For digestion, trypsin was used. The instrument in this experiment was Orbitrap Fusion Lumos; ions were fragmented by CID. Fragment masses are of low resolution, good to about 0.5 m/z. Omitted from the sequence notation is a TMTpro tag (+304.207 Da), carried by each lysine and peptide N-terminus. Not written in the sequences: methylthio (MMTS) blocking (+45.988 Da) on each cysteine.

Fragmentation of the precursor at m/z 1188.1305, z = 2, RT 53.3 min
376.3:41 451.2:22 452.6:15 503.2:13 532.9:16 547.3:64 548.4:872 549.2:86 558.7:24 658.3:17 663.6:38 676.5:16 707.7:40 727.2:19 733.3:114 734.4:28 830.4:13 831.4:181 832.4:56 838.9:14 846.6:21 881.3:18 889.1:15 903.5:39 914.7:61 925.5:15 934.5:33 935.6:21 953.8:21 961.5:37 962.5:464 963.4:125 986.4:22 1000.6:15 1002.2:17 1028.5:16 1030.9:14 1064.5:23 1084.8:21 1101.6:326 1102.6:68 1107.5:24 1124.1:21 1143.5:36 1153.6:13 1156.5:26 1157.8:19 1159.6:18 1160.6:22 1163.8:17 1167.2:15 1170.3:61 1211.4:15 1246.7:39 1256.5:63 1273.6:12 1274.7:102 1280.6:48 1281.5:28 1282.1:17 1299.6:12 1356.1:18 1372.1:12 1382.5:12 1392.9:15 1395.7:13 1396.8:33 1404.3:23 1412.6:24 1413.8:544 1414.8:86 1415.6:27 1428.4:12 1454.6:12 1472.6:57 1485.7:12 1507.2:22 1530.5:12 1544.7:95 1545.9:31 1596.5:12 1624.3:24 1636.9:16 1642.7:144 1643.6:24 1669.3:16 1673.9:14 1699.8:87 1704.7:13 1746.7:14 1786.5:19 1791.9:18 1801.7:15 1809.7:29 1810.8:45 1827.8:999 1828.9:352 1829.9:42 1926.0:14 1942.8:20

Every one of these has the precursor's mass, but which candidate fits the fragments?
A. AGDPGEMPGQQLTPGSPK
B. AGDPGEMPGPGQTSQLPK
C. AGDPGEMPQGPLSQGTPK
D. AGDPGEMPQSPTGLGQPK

Answer: D

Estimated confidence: very high
Fragment matches: b1 = 376.3; y1 = 451.2; y2 or b3 = 548.4; y4 = 733.3; y4 isotope = 734.4; b6 = 831.4; b6 isotope = 832.4; y5 = 846.6; y6 = 903.5; y15 2+ = 914.7; a7 = 934.5; b7 = 962.5; b7 isotope = 963.4; y8 = 1101.6; y8 isotope = 1102.6; a10 = 1246.7; b10-H2O = 1256.5; b10 = 1274.7; y11-NH3 = 1396.8; y11 = 1413.8; y11 isotope = 1414.8; b12 = 1472.6; y12 = 1544.7; y12 isotope = 1545.9; b14 = 1642.7; b14 isotope = 1643.6; b15 = 1699.8; y15 or b16 = 1827.8; y16 = 1942.8